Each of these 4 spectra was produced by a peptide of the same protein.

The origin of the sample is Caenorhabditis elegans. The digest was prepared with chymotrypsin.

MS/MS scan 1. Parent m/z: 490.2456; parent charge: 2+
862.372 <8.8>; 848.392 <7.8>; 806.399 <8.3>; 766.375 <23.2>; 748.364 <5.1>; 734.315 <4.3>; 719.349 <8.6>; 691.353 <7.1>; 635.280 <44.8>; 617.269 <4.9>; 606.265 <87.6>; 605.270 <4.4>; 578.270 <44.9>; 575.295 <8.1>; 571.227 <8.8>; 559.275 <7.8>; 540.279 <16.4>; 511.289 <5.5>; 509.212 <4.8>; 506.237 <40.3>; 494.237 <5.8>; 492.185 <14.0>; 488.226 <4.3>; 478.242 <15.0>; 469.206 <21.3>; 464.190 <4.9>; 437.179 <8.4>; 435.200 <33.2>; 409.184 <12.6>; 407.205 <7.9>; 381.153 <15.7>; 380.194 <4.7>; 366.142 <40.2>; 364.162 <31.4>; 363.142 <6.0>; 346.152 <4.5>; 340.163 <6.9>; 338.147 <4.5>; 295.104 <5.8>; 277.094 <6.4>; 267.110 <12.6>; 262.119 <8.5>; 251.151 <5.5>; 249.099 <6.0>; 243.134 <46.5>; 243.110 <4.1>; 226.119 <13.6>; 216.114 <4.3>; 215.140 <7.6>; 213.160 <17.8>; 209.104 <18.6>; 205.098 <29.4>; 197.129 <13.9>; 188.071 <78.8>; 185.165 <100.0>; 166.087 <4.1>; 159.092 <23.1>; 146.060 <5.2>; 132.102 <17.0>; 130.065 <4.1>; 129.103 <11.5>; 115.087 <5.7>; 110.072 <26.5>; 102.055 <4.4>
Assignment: PQNEHIEL
Estimated probability: 0.99
Marked peaks: 606.265 (b5), 243.134 (y2-H2O), 578.270 (a5), 110.072 (immonium H), 469.206 (b4), 132.102 (y1), 381.153 (internal-NEH), 226.119 (b2), 719.349 (b6), 848.392 (b7), 691.353 (a6), 340.163 (b3), 363.142 (internal-NEH-H2O), 494.237 (internal-NEHI), 511.289 (y4), 509.212 (internal-QNEH), 380.194 (internal-EHI), 102.055 (immonium E)

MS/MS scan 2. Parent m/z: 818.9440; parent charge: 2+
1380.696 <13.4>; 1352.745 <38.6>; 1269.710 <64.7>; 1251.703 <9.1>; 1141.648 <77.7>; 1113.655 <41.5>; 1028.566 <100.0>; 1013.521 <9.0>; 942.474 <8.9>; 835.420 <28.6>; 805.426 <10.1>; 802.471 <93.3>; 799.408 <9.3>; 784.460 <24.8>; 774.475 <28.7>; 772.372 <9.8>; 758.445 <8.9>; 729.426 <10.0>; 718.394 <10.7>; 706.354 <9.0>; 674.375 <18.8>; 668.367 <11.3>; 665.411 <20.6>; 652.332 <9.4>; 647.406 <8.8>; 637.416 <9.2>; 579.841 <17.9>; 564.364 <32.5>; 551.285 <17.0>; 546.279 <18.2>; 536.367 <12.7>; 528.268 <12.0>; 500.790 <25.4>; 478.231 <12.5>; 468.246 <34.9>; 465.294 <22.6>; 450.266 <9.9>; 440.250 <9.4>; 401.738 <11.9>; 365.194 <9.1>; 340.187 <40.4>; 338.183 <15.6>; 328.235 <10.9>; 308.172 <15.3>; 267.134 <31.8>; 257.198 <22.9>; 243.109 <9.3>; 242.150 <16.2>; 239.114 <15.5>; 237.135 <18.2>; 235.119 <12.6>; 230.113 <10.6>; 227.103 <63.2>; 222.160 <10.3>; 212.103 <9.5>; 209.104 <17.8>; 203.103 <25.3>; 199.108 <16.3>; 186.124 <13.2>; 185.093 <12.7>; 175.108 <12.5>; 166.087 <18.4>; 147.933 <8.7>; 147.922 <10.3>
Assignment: KKAHVTHPELQTTF
Estimated probability: 0.99
Marked peaks: 1028.566 (b9), 802.471 (b7), 1141.648 (b10), 1269.710 (b11), 227.103 (internal-PE), 1113.655 (a10), 340.187 (internal-PEL), 1352.745 (b12-H2O), 468.246 (internal-PELQ), 564.364 (b5), 267.134 (y2), 774.475 (a7), 835.420 (y7), 203.103 (internal-TT), 784.460 (b7-H2O), 257.198 (b2), 465.294 (b4), 665.411 (b6), 166.087 (y1), 237.135 (internal-HV), 209.104 (internal-AH), 199.108 (internal-PE-CO), 242.150 (internal-LQ), 338.183 (internal-HVT), 239.114 (internal-TH), 308.172 (internal-AHV), 1380.696 (y12), 185.093 (internal-TT-H2O), 536.367 (a5), 235.119 (internal-HP), 478.231 (y4-H2O), 175.108 (internal-TT-CO), 401.738 (b7++), 328.235 (b3), 230.113 (internal-QT), 450.266 (b8++), 212.103 (internal-QT-H2O), 637.416 (a6), 1251.703 (b11-H2O), 647.406 (b6-H2O)

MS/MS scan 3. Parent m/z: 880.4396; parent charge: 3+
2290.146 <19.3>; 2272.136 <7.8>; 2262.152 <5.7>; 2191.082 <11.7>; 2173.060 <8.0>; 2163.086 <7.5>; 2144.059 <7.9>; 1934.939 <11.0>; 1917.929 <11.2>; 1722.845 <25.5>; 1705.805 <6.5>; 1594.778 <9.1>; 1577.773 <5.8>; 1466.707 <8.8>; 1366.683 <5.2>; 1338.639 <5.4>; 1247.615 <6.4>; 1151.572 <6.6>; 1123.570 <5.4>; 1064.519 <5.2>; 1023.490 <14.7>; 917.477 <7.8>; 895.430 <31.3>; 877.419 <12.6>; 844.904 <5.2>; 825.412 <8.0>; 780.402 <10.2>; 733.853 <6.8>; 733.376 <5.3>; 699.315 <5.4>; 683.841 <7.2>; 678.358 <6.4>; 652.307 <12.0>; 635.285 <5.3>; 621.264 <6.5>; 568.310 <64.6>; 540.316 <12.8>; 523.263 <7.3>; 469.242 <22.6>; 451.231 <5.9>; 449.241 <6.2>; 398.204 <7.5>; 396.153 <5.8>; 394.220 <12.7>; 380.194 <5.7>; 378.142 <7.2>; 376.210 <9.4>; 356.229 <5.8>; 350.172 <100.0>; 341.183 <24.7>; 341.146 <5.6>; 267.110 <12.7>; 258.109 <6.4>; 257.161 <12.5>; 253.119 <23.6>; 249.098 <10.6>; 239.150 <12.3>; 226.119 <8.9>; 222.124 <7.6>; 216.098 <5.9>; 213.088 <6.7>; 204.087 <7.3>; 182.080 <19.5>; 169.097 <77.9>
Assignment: KQHEEKDQKNTVEQPDKGAVPAY
Estimated probability: 0.99
Marked peaks: 350.172 (y3), 169.097 (internal-PA), 568.310 (internal-PDKGAV), 895.430 (b7), 1722.845 (b14), 341.183 (internal-PDK), 253.119 (y2), 469.242 (internal-QPDK), 182.080 (y1), 2290.146 (b20), 1023.490 (b8), 394.220 (b3), 267.110 (internal-HE), 877.419 (b7-H2O), 257.161 (b2), 239.150 (b2-H2O), 652.307 (b5), 2191.082 (b19), 1934.939 (b16), 249.098 (internal-HE-H2O), 780.402 (b6), 376.210 (b3-H2O), 1594.778 (b13), 226.119 (internal-QP), 2173.060 (b19-H2O), 917.477 (y9), 2272.136 (b20-H2O), 398.204 (internal-PDKG), 2163.086 (a19), 523.263 (b4), 683.841 (b11++), 378.142 (internal-HEE-H2O), 213.088 (internal-PD), 1705.805 (b14-NH3), 258.109 (internal-EQ), 1247.615 (b10-H2O), 449.241 (y4), 216.098 (internal-NT), 1577.773 (b13-NH3), 356.229 (internal-KGAV), 396.153 (internal-HEE), 2262.152 (a20), 341.146 (internal-QPD), 635.285 (b5-NH3), 733.376 (b12++), 1366.683 (b11)

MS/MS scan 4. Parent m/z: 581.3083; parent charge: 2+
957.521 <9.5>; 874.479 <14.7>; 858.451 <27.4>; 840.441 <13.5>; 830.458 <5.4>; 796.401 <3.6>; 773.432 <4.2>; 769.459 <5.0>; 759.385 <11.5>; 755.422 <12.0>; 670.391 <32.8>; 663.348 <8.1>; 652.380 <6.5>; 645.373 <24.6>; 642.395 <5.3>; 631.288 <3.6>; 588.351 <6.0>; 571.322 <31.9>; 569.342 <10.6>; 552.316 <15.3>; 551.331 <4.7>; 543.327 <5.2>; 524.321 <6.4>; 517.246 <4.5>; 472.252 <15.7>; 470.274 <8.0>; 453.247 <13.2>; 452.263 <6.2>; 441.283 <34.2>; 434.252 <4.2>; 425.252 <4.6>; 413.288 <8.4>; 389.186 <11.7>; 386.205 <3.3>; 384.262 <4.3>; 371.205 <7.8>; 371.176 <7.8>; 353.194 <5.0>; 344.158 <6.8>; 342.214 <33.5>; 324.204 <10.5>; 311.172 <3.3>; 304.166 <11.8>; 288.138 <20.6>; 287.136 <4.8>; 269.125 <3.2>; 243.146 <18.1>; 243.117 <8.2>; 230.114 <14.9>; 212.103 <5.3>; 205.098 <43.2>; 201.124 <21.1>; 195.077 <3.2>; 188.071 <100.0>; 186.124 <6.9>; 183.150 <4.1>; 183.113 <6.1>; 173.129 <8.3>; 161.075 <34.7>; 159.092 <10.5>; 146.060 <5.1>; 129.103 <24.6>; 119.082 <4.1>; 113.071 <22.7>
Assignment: GMVTQGGKVVW
Estimated probability: 0.99
Marked peaks: 205.098 (y1), 161.075 (a2), 342.214 (internal-GGKV), 571.322 (y5-NH3), 858.451 (b9), 645.373 (y6), 288.138 (b3), 243.146 (internal-GGK), 874.479 (y8), 840.441 (b9-H2O), 304.166 (y2), 389.186 (b4), 759.385 (b8), 159.092 (immonium W), 957.521 (b10), 371.205 (internal-QGGK), 371.176 (b4-H2O), 344.158 (internal-TQGG), 588.351 (y5), 830.458 (a9), 287.136 (internal-TQG), 517.246 (b5), 384.262 (internal-GKVV), 773.432 (y7), 631.288 (b7), 386.205 (internal-VTQG), 269.125 (internal-TQG-H2O)

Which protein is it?
Ribosome biogenesis protein NSA2 homolog (CELE_W09C5.1, G5EFH0).

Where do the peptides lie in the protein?
PQNEHIEL (2-9), KQHEEKDQKNTVEQPDKGAVPAY (66-88), KKAHVTHPELQTTF (178-191), GMVTQGGKVVW (227-237).

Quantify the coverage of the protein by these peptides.
In residues: 56 of 259, or 22%.